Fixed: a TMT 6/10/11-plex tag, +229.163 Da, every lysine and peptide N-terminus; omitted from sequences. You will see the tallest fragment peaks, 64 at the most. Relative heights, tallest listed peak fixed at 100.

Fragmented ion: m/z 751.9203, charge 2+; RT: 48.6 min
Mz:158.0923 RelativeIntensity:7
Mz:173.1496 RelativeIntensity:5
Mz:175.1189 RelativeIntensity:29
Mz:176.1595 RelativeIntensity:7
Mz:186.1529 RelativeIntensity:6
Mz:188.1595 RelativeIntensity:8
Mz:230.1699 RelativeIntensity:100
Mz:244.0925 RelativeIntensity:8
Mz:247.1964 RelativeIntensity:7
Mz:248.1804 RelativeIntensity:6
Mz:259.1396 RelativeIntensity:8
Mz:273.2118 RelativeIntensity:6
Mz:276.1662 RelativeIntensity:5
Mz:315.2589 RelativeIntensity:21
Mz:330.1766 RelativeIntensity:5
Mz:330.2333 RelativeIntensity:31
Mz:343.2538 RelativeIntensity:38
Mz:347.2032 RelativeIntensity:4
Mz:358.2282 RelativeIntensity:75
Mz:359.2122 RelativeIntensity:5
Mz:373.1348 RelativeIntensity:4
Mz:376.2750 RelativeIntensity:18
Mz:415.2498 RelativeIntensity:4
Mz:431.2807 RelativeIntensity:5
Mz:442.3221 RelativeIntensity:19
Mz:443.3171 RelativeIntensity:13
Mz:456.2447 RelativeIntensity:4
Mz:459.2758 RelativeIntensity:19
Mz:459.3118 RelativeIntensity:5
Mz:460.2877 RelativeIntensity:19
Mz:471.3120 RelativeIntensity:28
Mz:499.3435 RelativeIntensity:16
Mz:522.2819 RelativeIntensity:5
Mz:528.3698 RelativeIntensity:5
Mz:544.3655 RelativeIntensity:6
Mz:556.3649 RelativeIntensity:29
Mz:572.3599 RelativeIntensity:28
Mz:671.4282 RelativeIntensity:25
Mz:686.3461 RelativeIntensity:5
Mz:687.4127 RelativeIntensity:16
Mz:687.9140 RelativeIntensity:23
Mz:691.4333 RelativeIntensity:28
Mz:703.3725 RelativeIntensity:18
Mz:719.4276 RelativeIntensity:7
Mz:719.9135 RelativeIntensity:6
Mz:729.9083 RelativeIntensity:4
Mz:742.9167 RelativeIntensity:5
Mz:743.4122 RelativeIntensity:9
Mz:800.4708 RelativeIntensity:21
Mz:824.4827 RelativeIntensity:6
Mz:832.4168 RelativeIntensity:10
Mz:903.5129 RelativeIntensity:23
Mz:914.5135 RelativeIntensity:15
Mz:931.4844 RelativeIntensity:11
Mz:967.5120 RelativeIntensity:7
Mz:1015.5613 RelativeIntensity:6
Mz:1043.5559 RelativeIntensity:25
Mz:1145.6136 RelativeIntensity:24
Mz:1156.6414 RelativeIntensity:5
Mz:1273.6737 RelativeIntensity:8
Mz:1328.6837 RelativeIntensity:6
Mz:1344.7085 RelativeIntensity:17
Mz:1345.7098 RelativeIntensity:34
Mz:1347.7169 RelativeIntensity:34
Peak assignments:
m/z 158.0923: y1-NH3
m/z 175.1189: y1
m/z 230.1699: whole tag
m/z 244.0925: EN internal
m/z 259.1396: y2-NH3
m/z 276.1662: y2
m/z 330.1766: y3-NH3
m/z 330.2333: a1
m/z 347.2032: y3
m/z 358.2282: b1
m/z 373.1348: ENE internal
m/z 431.2807: a2
m/z 456.2447: LVEN internal
m/z 459.2758: b2
m/z 460.2877: y4
m/z 544.3655: a3
m/z 572.3599: b3
m/z 671.4282: b4
m/z 686.3461: y6-NH3
m/z 703.3725: y6
m/z 742.9167: parent-H2O(2+)
m/z 743.4122: parent-NH3(2+)
m/z 800.4708: b5
m/z 832.4168: y7
m/z 914.5135: b6
m/z 931.4844: y8
m/z 1015.5613: a7
m/z 1043.5559: b7
m/z 1145.6136: y10
m/z 1156.6414: b8
Best hit: QTLVENELATR
Match probability: 0.99
Modifications: only the fixed ones; Formula: C61[13C]4H112N17[15N]O22; Mass error: -2.8 ppm; Explained intensity: 53%; Cleavages seen: 10 of 10; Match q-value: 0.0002; Source protein: Centrosomin (cnn, P54623); Species: Drosophila melanogaster

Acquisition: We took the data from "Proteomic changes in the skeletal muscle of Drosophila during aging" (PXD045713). Organism: Drosophila melanogaster. Conditions of this sample: run type: fraction series; strain: w1118; material: thorax (skeletal muscle), male; mixed conditions: age 1 week and 8 weeks; fraction: 8. Proteins were cut into peptides with trypsin. Spectra from Orbitrap Fusion, fragmentation method HCD.